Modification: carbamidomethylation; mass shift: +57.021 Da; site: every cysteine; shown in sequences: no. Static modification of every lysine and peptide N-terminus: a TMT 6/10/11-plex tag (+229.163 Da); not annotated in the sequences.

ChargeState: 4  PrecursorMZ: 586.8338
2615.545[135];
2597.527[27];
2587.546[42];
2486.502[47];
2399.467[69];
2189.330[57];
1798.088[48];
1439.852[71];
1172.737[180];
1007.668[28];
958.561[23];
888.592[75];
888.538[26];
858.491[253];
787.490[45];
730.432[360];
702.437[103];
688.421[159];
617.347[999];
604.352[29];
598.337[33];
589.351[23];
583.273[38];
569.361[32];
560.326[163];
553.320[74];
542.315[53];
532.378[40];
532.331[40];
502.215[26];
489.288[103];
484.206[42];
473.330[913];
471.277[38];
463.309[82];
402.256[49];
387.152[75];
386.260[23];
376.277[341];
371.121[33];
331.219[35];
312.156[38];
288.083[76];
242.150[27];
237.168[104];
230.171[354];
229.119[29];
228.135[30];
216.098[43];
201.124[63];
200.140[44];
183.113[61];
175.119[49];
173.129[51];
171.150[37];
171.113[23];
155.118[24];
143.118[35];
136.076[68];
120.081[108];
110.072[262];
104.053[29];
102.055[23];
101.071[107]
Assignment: TASAGIQVVGDDLTVTNPK
How sure: 0.99
PTMs: only the fixed ones
Protein match: Alpha-enolase (ENO1, P06733)
Protein positions: 308-326
Protein's organism: Homo sapiens
Measured neutral mass: 2343.306 Da
Termini: one end was not made by the enzyme
Annotated peaks:
2615.545[135] ?;
2597.527[27] ?;
2587.546[42] ?;
2486.502[47] ?;
2399.467[69] ?;
2189.330[57] ?;
1798.088[48] ?;
1439.852[71] ?;
1172.737[180] ?;
1007.668[28] ?;
958.561[23] ?;
888.592[75] ?;
888.538[26] y(6);
858.491[253] b(7);
787.490[45] y(5);
730.432[360] b(6);
702.437[103] a(6);
688.421[159] y(4);
617.347[999] b(5);
604.352[29] ?;
598.337[33] ?;
589.351[23] a(5);
583.273[38] ?;
569.361[32] y(3)-H2O;
560.326[163] b(4);
553.320[74] ?;
542.315[53] b(4)-H2O;
532.378[40] ?;
532.331[40] a(4);
502.215[26] ?;
489.288[103] b(3);
484.206[42] ?;
473.330[913] y(2);
471.277[38] b(3)-H2O;
463.309[82] ?;
402.256[49] b(2);
387.152[75] internal-VGDD;
386.260[23] ?;
376.277[341] y(1);
371.121[33] ?;
331.219[35] b(1);
312.156[38] ?;
288.083[76] internal-GDD;
242.150[27] internal-IQ;
237.168[104] y(2)^2;
230.171[354] cleaved tag;
229.119[29] internal-DL;
228.135[30] internal-QV;
216.098[43] internal-TN;
201.124[63] internal-TV;
200.140[44] internal-QV-CO;
183.113[61] internal-TV-H2O;
175.119[49] ?;
173.129[51] internal-TV-CO;
171.150[37] ?;
171.113[23] internal-GI;
155.118[24] ?;
143.118[35] internal-GI-CO;
136.076[68] ?;
120.081[108] ?;
110.072[262] ?;
104.053[29] ?;
102.055[23] ?;
101.071[107] Imm-Q

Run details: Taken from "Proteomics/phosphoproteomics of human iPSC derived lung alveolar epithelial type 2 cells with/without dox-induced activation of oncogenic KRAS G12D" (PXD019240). Sample species: Homo sapiens. Recorded for this sample: strain: iPSC line with NKX2-1 GFP and SFTPC tdTomato reporters; material: iPSC-derived alveolar epithelial type 2 cells; genotype: doxycycline-inducible KRAS G12D in AAVS1; extract: whole proteome; tmt mix: doxycycline vs vehicle. Proteolytic enzyme: trypsin. The data come from Q Exactive HF-X. Note that fragments of known charge are reported as if singly charged.